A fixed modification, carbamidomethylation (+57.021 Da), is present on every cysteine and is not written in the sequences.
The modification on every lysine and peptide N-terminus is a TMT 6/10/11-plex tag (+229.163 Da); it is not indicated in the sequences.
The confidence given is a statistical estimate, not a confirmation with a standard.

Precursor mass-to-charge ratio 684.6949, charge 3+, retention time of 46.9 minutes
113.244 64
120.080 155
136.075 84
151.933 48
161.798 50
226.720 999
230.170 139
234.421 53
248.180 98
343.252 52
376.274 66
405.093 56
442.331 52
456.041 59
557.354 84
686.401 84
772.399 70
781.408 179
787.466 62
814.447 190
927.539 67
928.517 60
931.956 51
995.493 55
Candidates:
1) LVDEQIMNVGFISMAR [fairly confident, 90%]
Modifications: only the fixed ones; Chemical formula: C87[13C]4H151N22[15N]O26S2; Theoretical neutral mass: 2051.0747 Da; Matched intensity: 35%; Backbone bonds with an ion: 7 of 15; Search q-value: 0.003; Order not fixed by the main ion series: M7-V9, G10-R16
Peak assignments: immonium F = 120.080 | intact tag = 230.170 | b1 = 343.252 | b2 = 442.331 | b3 = 557.354 | b4 = 686.401 | y7 = 781.408 | b5 = 814.447 | b6 = 927.539

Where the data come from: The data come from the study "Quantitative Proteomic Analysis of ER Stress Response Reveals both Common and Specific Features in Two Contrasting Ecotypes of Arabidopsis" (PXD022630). Taxon: Arabidopsis thaliana. Recorded for this sample: material: whole seedlings. Enzymatic digestion was performed using trypsin. MS instrument: Q Exactive | fragmentation: HCD.